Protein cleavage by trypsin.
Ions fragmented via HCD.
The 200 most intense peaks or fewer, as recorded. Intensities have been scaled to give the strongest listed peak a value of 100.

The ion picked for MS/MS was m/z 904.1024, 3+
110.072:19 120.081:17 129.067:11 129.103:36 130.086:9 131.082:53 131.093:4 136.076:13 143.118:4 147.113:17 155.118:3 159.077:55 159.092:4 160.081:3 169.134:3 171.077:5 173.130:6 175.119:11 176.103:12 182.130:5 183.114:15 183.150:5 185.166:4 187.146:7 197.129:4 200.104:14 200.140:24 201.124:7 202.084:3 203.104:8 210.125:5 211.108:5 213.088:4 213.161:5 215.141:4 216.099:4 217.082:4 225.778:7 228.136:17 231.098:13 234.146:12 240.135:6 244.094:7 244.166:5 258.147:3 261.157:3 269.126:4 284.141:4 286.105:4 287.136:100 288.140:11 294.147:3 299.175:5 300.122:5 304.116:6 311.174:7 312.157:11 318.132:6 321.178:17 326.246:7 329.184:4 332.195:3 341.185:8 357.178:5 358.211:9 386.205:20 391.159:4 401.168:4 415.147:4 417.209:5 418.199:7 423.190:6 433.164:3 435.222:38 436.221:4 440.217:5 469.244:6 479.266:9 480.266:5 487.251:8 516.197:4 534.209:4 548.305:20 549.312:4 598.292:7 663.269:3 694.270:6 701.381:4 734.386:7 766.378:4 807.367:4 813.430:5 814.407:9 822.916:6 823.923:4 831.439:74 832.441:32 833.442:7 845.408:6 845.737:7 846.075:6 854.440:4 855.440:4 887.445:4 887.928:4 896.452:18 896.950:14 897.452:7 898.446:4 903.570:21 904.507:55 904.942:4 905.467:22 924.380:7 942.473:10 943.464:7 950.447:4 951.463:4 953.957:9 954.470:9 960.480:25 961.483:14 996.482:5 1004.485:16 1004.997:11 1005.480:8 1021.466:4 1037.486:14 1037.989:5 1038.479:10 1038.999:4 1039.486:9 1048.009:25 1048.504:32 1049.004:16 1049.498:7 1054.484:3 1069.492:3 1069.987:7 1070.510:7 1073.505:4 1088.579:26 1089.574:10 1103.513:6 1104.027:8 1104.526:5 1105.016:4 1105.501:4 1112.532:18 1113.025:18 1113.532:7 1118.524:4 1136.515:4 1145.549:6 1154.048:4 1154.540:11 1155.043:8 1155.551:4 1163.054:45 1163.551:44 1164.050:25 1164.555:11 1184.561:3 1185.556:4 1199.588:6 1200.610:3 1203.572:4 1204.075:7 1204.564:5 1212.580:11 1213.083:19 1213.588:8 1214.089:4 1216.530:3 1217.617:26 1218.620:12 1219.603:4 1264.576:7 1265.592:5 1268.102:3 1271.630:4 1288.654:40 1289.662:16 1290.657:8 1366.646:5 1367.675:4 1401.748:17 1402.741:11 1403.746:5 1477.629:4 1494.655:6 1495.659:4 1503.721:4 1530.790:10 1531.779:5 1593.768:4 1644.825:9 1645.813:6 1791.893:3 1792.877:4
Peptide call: SAQVTESTDFNELAEKEPWLNSSK, almost certain
Modified residues: none; Molecular formula: C117H180N30O44; Calculated mass: 2709.2770 Da; Backbone bonds with an ion: 22 of 23; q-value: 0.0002; Precursor neutral mass: 2709.285 Da; Residues the ladder does not order: S1-A2
Ions assigned: 120.08 F immonium; 129.10 y1-H2O; 130.09 y1-NH3; 131.08 a2; 147.11 y1; 159.08 b2; 159.09 W immonium; 160.08 b2 13C; 173.13 internal VT-CO; 183.11 internal VT-H2O; 200.10 internal AQ; 200.14 internal QV-CO; 201.12 internal VT; 202.08 internal NS; 203.10 internal TE-CO; 213.09 internal TE-H2O; 216.10 internal NE-CO; 217.08 internal ES; 228.14 internal QV; 231.10 internal TE; 234.15 y2; 240.14 internal EK-H2O; 244.09 internal NE; 258.15 internal EK; 269.13 b3-H2O; 284.14 internal PW; 286.11 internal STD-H2O; 287.14 b3; 288.14 b3 13C; 299.18 internal AQV; 300.12 internal TES-H2O; 304.12 internal STD; 311.17 internal QVT-H2O; 318.13 internal TES; 321.18 y3; 329.18 internal QVT; 357.18 internal NEL; 358.21 a4; 386.21 b4; 391.16 internal FNE; 417.21 y4-H2O; 418.20 y4-NH3; 435.22 y4; 469.24 b5-H2O; 487.25 b5; 548.31 y5; 549.31 y5 13C; 598.29 b6-H2O; 701.38 y12++; 734.39 y6; 813.43 y7-H2O; 814.41 y7-NH3; 822.92 y14++; 831.44 y7; 832.44 y7 13C; 833.44 y7 13C2; 887.45 y15-H2O++; 887.93 y15-NH3++; 896.45 y15++; 896.95 y15++ 13C; 897.45 y15++ 13C2; 942.47 y8-H2O; 943.46 y8-NH3; 953.96 y16++; 960.48 y8; 961.48 y8 13C; 1004.49 y17++; 1048.01 y18++; 1048.50 y18++ 13C; 1049.00 y18++ 13C2; 1049.50 y18++ 13C3; 1088.58 y9; 1089.57 y9 13C; 1103.51 y19-H2O++; 1112.53 y19++; 1113.03 y19++ 13C; 1113.53 y19++ 13C2; 1154.05 y20-H2O++; 1154.54 y20-NH3++; 1155.04 y20-NH3++ 13C; 1155.55 y20-NH3++ 13C2; 1163.05 y20++; 1163.55 y20++ 13C; 1164.05 y20++ 13C2; 1164.56 y20++ 13C3; 1200.61 y10-NH3; 1203.57 y21-H2O++; 1204.08 y21-NH3++; 1212.58 y21++; 1213.08 y21++ 13C; 1213.59 y21++ 13C2; 1214.09 y21++ 13C3; 1217.62 y10; 1218.62 y10 13C; 1268.10 y22-NH3++; 1271.63 y11-NH3; 1288.65 y11; 1289.66 y11 13C; 1290.66 y11 13C2; 1401.75 y12; 1402.74 y12 13C; 1403.75 y12 13C2; 1530.79 y13; 1644.83 y14; 1791.89 y15